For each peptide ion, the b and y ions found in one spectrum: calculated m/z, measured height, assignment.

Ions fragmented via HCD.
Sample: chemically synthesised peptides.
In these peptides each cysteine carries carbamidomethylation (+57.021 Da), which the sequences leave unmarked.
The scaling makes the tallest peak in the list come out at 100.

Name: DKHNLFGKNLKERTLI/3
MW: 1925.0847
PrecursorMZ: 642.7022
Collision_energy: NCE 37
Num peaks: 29
132.102 11 y1
244.129 23 b2
245.186 4 y2
380.240 12 y6^2+
381.188 9 b3
436.782 9 y7^2+
470.754 12 b8^2+
493.803 13 y8^2+
495.231 14 b4
502.335 26 y4
527.775 8 b9^2+
557.851 6 y9^2+
584.317 7 b10^2+
586.362 21 y10^2+
608.315 13 b5
631.377 72 y5
659.896 31 y11^2+
716.438 21 y12^2+
755.383 10 b6
759.472 100 y6
773.459 43 y13^2+
812.405 7 b7
841.989 30 y14^2+
872.556 50 y7
940.500 4 b8
986.599 43 y8
1114.694 5 y9
1171.716 21 y10
1318.784 11 y11

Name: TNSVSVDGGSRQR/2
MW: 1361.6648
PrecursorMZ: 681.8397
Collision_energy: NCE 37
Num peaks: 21
175.119 15 y1
216.098 32 b2
303.130 28 b3
303.178 7 y2
330.680 100 y6^2+
388.194 9 y7^2+
402.198 3 b4
437.728 3 y8^2+
481.244 8 y9^2+
489.230 3 b5
530.778 6 y10^2+
574.294 11 y11^2+
631.316 8 y12^2+
660.354 48 y6
703.326 3 b7
775.381 9 y7
874.449 4 y8
961.481 11 y9
1060.502 4 b11
1147.581 3 y11
1188.560 2 b12

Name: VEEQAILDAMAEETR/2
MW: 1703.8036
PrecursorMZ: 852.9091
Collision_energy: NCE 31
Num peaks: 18
175.119 12 y1
229.118 25 b2
276.167 8 y2
358.161 11 b3
405.209 7 y3
486.219 7 b4
534.252 8 y4
557.257 23 b5
605.289 14 y5
670.341 10 b6
736.329 16 y6
807.367 45 y7
922.393 64 y8
1035.478 100 y9
1148.562 48 y10
1219.599 34 y11
1347.657 6 y12
1476.700 5 y13

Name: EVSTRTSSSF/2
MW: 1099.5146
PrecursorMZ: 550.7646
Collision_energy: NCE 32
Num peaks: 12
166.086 58 y1
229.118 10 b2
253.118 28 y2
340.150 1 y3
573.299 2 b5
684.331 5 y6
761.379 4 b7
785.379 13 y7
848.411 10 b8
872.411 100 y8
935.443 11 b9
971.479 3 y9

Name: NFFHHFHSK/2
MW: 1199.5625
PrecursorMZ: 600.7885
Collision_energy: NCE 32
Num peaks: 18
147.113 33 y1
234.145 61 y2
262.119 58 b2
371.204 60 y3
396.699 35 y6^2+
409.187 34 b3
470.233 52 y7^2+
484.220 12 b7^2+
518.272 55 y4
527.736 13 b8^2+
543.767 20 y8^2+
546.246 26 b4
655.331 100 y5
683.305 20 b5
792.390 64 y6
830.373 34 b6
939.458 71 y7
967.432 17 b7

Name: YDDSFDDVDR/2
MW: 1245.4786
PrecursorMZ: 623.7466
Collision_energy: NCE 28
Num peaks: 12
175.119 43 y1
279.098 49 b2
290.146 22 y2
389.214 14 y3
394.124 22 b3
481.157 6 b4
504.241 26 y4
619.268 51 y5
766.337 41 y6
853.369 51 y7
968.396 100 y8
1083.422 53 y9

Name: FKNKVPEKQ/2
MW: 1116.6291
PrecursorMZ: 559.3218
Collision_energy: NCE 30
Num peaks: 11
147.076 88 y1
275.171 30 y2
276.171 33 b2
485.788 55 y8^2+
486.287 68 b8^2+
501.267 100 y4
600.335 59 y5
617.377 78 b5
842.473 70 y7
843.472 43 b7
971.567 22 b8

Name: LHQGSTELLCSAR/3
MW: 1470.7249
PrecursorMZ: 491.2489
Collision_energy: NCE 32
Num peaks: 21
175.119 7 y1
246.156 4 y2
247.113 6 y4^2+
251.150 9 b2
303.655 8 y5^2+
333.188 21 y3
360.197 1 y6^2+
377.180 2 b7^2+
379.209 7 b3
424.718 1 y7^2+
433.722 1 b8^2+
436.230 3 b4
493.219 100 y4
523.262 4 b5
606.303 65 y5
624.310 5 b6
719.387 20 y6
753.353 39 b7
848.429 7 y7
866.437 25 b8
979.521 2 b9

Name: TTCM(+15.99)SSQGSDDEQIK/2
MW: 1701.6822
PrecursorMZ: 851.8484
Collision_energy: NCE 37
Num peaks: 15
147.113 41 y1
203.103 17 b2
260.197 27 y2
363.133 21 b3
388.255 25 y3
510.169 6 b4
517.298 39 y4
632.325 33 y5
747.352 19 y6
834.384 24 y7
891.405 100 y8
1019.464 7 y9
1106.496 48 y10
1193.528 57 y11
1340.563 5 y12

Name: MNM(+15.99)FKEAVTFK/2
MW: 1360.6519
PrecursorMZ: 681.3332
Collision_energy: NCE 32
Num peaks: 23
147.113 100 y1
246.091 68 b2
294.181 96 y2
393.126 55 b3
395.229 78 y3
484.222 3 b8^2+
485.274 8 y8^2+
494.297 21 y4
540.195 11 b4
558.792 46 y9^2+
565.334 35 y5
615.813 59 y10^2+
668.289 3 b5
694.377 73 y6
797.332 9 b6
822.472 57 y7
868.369 18 b7
967.438 15 b8
969.540 57 y8
1068.485 13 b9
1116.576 13 y9
1215.554 6 b10
1230.619 5 y10

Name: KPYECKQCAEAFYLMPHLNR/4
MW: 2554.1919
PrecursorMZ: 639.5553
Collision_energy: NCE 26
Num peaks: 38
175.119 3 y1
226.155 7 b2
270.156 6 y4^2+
289.162 1 y2
318.682 60 y5^2+
384.203 7 y6^2+
402.246 8 y3
440.745 1 y7^2+
467.726 3 b7^2+
522.276 4 y8^2+
539.305 10 y4
547.742 3 b8^2+
583.260 8 b9^2+
583.945 3 y14^3+
595.811 4 y9^2+
631.329 10 y10^2+
636.358 100 y5
647.781 4 b10^2+
678.292 3 b5
679.987 3 y16^3+
683.300 10 b11^2+
695.850 7 y11^2+
718.658 1 b17^3+
731.369 6 y12^2+
756.353 1 b18^3+
756.834 26 b12^2+
767.398 18 y6
777.355 4 y18^3+
794.367 3 b19^3+
806.387 4 b6
809.706 14 y19^3+
811.384 3 y13^2+
838.366 44 b13^2+
880.482 10 y7
894.908 38 b14^2+
960.428 11 b15^2+
1043.546 4 y8
1190.614 1 y9